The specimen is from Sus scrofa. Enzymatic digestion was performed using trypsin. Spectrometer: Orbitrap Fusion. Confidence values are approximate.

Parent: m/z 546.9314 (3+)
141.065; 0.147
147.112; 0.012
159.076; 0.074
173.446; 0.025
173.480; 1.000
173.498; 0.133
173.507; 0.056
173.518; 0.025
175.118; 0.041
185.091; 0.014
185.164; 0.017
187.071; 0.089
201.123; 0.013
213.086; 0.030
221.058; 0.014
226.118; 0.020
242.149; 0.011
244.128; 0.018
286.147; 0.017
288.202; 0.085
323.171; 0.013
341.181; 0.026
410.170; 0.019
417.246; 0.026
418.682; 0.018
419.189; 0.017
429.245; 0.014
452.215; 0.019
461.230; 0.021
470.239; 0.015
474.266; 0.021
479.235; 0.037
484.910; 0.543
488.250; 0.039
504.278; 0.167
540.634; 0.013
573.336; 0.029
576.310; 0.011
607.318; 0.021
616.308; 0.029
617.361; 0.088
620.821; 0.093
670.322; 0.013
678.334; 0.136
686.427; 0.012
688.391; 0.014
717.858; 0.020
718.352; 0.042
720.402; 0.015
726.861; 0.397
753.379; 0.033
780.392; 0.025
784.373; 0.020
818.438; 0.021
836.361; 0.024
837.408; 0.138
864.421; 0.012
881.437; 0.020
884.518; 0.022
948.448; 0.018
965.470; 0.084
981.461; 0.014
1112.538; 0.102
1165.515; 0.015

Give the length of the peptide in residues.
Residues: 14.

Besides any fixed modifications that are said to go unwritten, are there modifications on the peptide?
Yes. Modification(s): dioxidation on M9.

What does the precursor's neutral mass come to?
(m/z − 1.00728) × 3 = 1637.772 Da.

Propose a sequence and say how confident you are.
ADPDKFQGM(diox)ISELR (0.90)

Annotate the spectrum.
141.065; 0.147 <?>
147.112; 0.012 <?>
159.076; 0.074 <a2>
173.446; 0.025 <?>
173.480; 1.000 <?>
173.498; 0.133 <?>
173.507; 0.056 <?>
173.518; 0.025 <?>
175.118; 0.041 <y1>
185.091; 0.014 <?>
185.164; 0.017 <?>
187.071; 0.089 <b2>
201.123; 0.013 <?>
213.086; 0.030 <?>
221.058; 0.014 <?>
226.118; 0.020 <?>
242.149; 0.011 <?>
244.128; 0.018 <y4-NH3²⁺>
286.147; 0.017 <?>
288.202; 0.085 <y2>
323.171; 0.013 <?>
341.181; 0.026 <int. PDK>
410.170; 0.019 <?>
417.246; 0.026 <y3>
418.682; 0.018 <?>
419.189; 0.017 <?>
429.245; 0.014 <?>
452.215; 0.019 <?>
461.230; 0.021 <?>
470.239; 0.015 <?>
474.266; 0.021 <?>
479.235; 0.037 <?>
484.910; 0.543 <y12³⁺>
488.250; 0.039 <int. PDKF>
504.278; 0.167 <y4>
540.634; 0.013 <?>
573.336; 0.029 <?>
576.310; 0.011 <?>
607.318; 0.021 <?>
616.308; 0.029 <int. PDKFQ>
617.361; 0.088 <y5>
620.821; 0.093 <y10²⁺>
670.322; 0.013 <?>
678.334; 0.136 <y11²⁺>
686.427; 0.012 <?>
688.391; 0.014 <?>
717.858; 0.020 <y12-H2O²⁺>
718.352; 0.042 <y12-NH3²⁺>
720.402; 0.015 <?>
726.861; 0.397 <y12²⁺>
753.379; 0.033 <?>
780.392; 0.025 <y6>
784.373; 0.020 <y13²⁺>
818.438; 0.021 <?>
836.361; 0.024 <?>
837.408; 0.138 <y7>
864.421; 0.012 <?>
881.437; 0.020 <?>
884.518; 0.022 <?>
948.448; 0.018 <y8-NH3>
965.470; 0.084 <y8>
981.461; 0.014 <?>
1112.538; 0.102 <y9>
1165.515; 0.015 <?>